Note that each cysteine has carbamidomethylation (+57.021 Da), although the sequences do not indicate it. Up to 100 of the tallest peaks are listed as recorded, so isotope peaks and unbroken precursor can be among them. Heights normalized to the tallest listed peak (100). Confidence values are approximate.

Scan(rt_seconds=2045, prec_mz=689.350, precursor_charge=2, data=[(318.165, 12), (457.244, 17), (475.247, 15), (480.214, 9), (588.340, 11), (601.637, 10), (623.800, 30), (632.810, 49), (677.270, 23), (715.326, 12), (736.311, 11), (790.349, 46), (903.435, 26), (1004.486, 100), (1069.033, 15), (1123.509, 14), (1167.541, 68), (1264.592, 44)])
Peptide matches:
  LPYTLLS(+27.99)DEGNK (0.85)
Theoretical neutral mass: 1376.6824 Da; Bonds covered: 6 of 11; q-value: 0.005; Order not fixed by the main ion series: S7-K12
Peaks accounted for:
mz,ion
457.244,b4-H2O
475.247,b4
588.340,b5
623.800,y11-H2O++
632.810,y11++
677.270,y6
790.349,y7
903.435,y8
1004.486,y9
1167.541,y10
1264.592,y11

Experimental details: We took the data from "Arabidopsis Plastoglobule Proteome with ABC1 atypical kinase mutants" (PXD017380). The sample derives from Arabidopsis thaliana. Experimental condition: strain: Col-0; time: 2.5 weeks growth; medium: soil, 16 hour photoperiod. The peptides result from digestion with trypsin. Acquisition was done on Q Exactive.